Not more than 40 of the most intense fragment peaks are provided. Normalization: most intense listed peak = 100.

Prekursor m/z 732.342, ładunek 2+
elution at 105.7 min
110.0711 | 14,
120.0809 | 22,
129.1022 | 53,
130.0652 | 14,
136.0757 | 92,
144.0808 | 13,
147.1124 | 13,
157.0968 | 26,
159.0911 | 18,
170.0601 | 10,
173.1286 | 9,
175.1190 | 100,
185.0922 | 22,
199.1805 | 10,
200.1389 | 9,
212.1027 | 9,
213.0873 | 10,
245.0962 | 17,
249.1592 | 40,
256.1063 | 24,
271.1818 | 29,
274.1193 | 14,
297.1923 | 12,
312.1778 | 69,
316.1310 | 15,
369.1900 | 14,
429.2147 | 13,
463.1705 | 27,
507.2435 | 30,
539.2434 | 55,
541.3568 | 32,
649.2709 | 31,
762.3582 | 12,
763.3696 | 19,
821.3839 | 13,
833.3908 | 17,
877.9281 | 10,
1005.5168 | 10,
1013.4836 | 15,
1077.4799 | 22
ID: WSLPM(ox)ALSVC(triox)HR
P(correct): 80%
Lower-ranked matches: WSLP(ox)MALSVC(triox)HR [10%]
The fragments leave the site open.
Protein: Succinate dehydrogenase cytochrome b560 subunit, mitochondrial (Sdhc, Q9CZB0); Position in protein: 61-72; Observed mass: 1462.669 Da
Ions assigned, assuming the first:
110.0711 | 14 <Imm-H>,
120.0809 | 22 <unknown>,
129.1022 | 53 <unknown>,
130.0652 | 14 <unknown>,
136.0757 | 92 <unknown>,
144.0808 | 13 <unknown>,
147.1124 | 13 <unknown>,
157.0968 | 26 <unknown>,
159.0911 | 18 <Imm-W>,
170.0601 | 10 <unknown>,
173.1286 | 9 <unknown>,
175.1190 | 100 <y1>,
185.0922 | 22 <unknown>,
199.1805 | 10 <unknown>,
200.1389 | 9 <unknown>,
212.1027 | 9 <unknown>,
213.0873 | 10 <unknown>,
245.0962 | 17 <int PM(ox)>,
249.1592 | 40 <unknown>,
256.1063 | 24 <b2-H2O>,
271.1818 | 29 <unknown>,
274.1193 | 14 <b2>,
297.1923 | 12 <unknown>,
312.1778 | 69 <y2>,
316.1310 | 15 <int PM(ox)A>,
369.1900 | 14 <b3-H2O>,
429.2147 | 13 <int LPM(ox)A>,
463.1705 | 27 <y3>,
507.2435 | 30 <y9-CH4SO^2+>,
539.2434 | 55 <y9^2+>,
541.3568 | 32 <unknown>,
649.2709 | 31 <y5>,
762.3582 | 12 <y6>,
763.3696 | 19 <unknown>,
821.3839 | 13 <unknown>,
833.3908 | 17 <y7>,
877.9281 | 10 <unknown>,
1005.5168 | 10 <unknown>,
1013.4836 | 15 <y9-CH4SO>,
1077.4799 | 22 <y9>

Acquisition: Species of origin: Mus musculus. Conditions of this sample: genotype: wild type; material: kidney; extract: integral membrane fraction (carbonate-extracted); time: adult. Enzyme used for proteolysis: trypsin.